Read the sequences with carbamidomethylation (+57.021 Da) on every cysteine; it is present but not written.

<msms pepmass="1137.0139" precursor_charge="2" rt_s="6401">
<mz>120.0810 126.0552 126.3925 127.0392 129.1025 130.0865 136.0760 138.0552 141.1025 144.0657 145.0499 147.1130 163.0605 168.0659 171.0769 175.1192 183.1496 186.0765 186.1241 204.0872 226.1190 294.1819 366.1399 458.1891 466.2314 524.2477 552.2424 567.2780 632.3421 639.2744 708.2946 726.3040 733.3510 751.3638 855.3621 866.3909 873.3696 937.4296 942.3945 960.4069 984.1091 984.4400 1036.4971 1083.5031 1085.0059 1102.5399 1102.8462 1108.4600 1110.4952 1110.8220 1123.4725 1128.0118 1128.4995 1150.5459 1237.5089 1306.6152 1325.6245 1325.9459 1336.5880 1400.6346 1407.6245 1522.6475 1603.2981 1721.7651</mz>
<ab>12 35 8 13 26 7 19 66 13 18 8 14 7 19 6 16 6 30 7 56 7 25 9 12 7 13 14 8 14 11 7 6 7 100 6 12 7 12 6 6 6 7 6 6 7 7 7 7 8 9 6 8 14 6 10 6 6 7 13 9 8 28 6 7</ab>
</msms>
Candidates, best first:
1. VDAEHSSFSYNVADPSTGDFK | near certain
Modified residues: none; Monoisotopic mass: 2271.9920 Da; Bond coverage: 14 of 20; Protein: Putative cuticle protein (BmorCPR58, C0H6Q0); Protein positions: 25-45; Species: Bombyx mori; Order not shown by the fragments: V1-H5, P15-S16, G18-D19
Fragment annotation: 120.0810 = imm(F), 129.1025 = y1-H2O, 130.0865 = y1-NH3, 136.0760 = imm(Y), 147.1130 = y1, 294.1819 = y2, 458.1891 = internal-PSTGD, 466.2314 = y4, 524.2477 = a5, 552.2424 = b5, 567.2780 = y5, 639.2744 = b6, 708.2946 = b7-H2O, 726.3040 = b7, 733.3510 = y7-H2O, 751.3638 = y7, 855.3621 = b8-H2O, 866.3909 = y8, 873.3696 = b8, 937.4296 = y9, 942.3945 = b9-H2O, 960.4069 = b9, 1036.4971 = y10, 1123.4725 = b10, 1128.4995 = parent-NH3++, 1150.5459 = y11, 1237.5089 = b11, 1336.5880 = b12, 1400.6346 = y13, 1407.6245 = b13, 1522.6475 = b14, 1721.7651 = y16

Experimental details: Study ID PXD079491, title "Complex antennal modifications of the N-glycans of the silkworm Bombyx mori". The biological material was derived from Bombyx mori. Sample conditions: extract: HILIC glycopeptide enrichment, trypsin in-solution digest. Digestion was done with trypsin. The mass spectrometer used was Q Exactive HF, with HCD as the fragmentation method.